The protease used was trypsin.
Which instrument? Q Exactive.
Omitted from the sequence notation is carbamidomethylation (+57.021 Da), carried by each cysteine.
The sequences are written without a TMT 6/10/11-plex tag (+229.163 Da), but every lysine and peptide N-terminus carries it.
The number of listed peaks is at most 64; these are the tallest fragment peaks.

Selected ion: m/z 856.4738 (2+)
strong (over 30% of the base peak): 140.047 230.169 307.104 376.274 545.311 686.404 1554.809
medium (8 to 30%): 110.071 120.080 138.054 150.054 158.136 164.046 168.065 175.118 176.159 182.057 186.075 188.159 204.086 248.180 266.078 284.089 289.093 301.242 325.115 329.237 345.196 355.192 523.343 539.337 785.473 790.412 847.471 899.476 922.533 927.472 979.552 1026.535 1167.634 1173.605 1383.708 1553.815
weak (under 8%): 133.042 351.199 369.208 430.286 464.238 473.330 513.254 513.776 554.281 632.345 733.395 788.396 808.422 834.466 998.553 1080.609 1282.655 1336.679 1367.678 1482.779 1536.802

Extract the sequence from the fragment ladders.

The precursor appears at m/z 856.4738 with charge 2+; its neutral mass is 1710.933 Da.

y series (read from the C-terminus; start 19.018, water plus a proton):
y1 376.274: +357.256 = K(+229.16)
y2 539.337: +163.063 = Y
y3 686.404: +147.067 = F
y4 785.473: +99.069 = V
y5 922.533: +137.060 = H
y6 979.552: +57.019 = G
y7 1080.609: +101.057 = T
y8 1167.634: +87.025 = S
y9 1282.655: +115.021 = D
y10 1383.708: +101.053 = T
Delta (MH+ - last y): 328.23 = V with the terminal +229.16

b ions read from the N-terminal end; the starting point is a proton (1.007):
b1 329.237: +328.230 = V with the terminal +229.16
b2 430.286: +101.049 = T
b3 545.311: +115.025 = D
b4 632.345: +87.034 = S
b5 733.395: +101.050 = T
b6 790.412: +57.017 = G
b7 927.472: +137.060 = H
b8 1026.535: +99.063 = V
b9 1173.605: +147.070 = F
b10 1336.679: +163.074 = Y
Taking water and the last b ion from MH+ leaves 357.25 = K(+229.16)

Match: VTDSTGHVFYK, calculated mass 1710.935 Da.

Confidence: very strong
Marked peaks: 110.071: imm(H), 120.080: imm(F), 230.169: whole tag, 301.242: a1, 329.237: b1, 376.274: y1, 430.286: b2, 464.238: b7^2, 513.776: b8^2, 539.337: y2, 545.311: b3, 632.345: b4, 686.404: y3, 733.395: b5, 785.473: y4, 790.412: b6, 847.471: precursor-18^2, 899.476: a7, 922.533: y5, 927.472: b7, 979.552: y6, 1026.535: b8, 1080.609: y7, 1167.634: y8, 1173.605: b9, 1282.655: y9, 1336.679: b10, 1383.708: y10